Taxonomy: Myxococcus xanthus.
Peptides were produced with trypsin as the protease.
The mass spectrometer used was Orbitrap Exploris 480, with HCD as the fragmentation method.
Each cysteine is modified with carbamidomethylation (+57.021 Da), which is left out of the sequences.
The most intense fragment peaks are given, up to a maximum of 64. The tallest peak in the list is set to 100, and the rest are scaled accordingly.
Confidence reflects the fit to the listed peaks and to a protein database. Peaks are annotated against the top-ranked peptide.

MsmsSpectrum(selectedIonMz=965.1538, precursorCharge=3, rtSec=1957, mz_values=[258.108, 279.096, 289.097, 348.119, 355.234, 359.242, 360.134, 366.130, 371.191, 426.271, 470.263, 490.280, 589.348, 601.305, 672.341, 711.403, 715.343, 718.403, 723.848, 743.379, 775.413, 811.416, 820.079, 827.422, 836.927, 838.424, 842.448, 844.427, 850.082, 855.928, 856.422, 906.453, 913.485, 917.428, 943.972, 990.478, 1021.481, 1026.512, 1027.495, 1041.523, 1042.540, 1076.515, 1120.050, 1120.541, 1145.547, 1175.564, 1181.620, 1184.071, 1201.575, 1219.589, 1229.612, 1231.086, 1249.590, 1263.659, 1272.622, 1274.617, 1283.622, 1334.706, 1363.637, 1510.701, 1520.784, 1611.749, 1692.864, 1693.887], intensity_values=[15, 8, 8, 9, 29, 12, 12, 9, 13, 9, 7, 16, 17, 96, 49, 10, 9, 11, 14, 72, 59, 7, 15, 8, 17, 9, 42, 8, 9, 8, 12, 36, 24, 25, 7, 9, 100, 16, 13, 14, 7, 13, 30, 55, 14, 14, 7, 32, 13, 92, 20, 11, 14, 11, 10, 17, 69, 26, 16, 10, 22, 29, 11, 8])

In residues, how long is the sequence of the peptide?
Residue count: 31.

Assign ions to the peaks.
y7 at 601.305; y8 at 672.341; y9 at 743.379; y10 at 842.448; y11 at 913.485; y13 at 1201.575; y14 at 1272.622; b3 at 258.108; b4 at 371.191; b5 at 470.263; b8 at 711.403; b14 at 1263.659; b15 at 1334.706; b16 at 1520.784; b17^2+ at 811.416; b18 at 1692.864; b21^2+ at 1026.512; internal AAIV at 355.234; internal ACQ at 360.134

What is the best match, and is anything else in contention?
1. DAAIVAGLLSGHSAAWTACQAVAAPGGTGGR (confidence 0.99)

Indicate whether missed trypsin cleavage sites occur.
None present.

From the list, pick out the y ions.
y7, y8, y9, y10, y11, y13 and y14.

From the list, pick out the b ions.
b3, b4, b5, b8, b14, b15, b16, b17, b18 and b21.